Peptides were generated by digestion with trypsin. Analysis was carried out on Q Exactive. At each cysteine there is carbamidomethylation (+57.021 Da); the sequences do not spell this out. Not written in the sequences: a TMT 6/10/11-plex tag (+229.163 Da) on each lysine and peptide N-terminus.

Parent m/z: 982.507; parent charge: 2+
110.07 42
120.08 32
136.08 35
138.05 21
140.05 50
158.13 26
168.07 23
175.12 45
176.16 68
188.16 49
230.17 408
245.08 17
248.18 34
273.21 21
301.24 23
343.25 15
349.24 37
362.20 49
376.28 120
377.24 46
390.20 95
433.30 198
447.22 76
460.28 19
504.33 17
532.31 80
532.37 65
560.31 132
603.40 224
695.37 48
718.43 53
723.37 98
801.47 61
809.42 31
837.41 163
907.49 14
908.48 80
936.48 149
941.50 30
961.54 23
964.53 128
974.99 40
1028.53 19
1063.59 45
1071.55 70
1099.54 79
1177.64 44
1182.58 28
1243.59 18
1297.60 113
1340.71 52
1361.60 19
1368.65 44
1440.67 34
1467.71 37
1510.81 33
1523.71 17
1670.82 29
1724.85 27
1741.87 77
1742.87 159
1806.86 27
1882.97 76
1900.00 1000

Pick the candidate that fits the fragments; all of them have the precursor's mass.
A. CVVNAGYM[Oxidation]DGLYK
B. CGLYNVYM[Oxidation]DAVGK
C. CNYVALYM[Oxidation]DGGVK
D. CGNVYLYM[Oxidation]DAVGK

B fits best. The b and y ion matches total 2 for A, 14 for B, 4 for C and 11 for D.

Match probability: 99%
Assigned peaks:
136.08,immonium Y
230.17,intact tag
362.20,a1
376.28,y1
390.20,b1
433.30,y2
447.22,b2
532.31,a3
532.37,y3
560.31,b3
603.40,y4
695.37,a4
718.43,y5
723.37,b4
801.47,y6-CH4SO
809.42,a5
837.41,b5
908.48,a6
936.48,b6
964.53,y7-CH4SO
1028.53,y7
1063.59,y8-CH4SO
1071.55,a7
1099.54,b7
1177.64,y9-CH4SO
1182.58,b8-CH4SO
1297.60,b9-CH4SO
1340.71,y10-CH4SO
1361.60,b9
1368.65,b10-CH4SO
1467.71,b11-CH4SO
1510.81,y12-CH4SO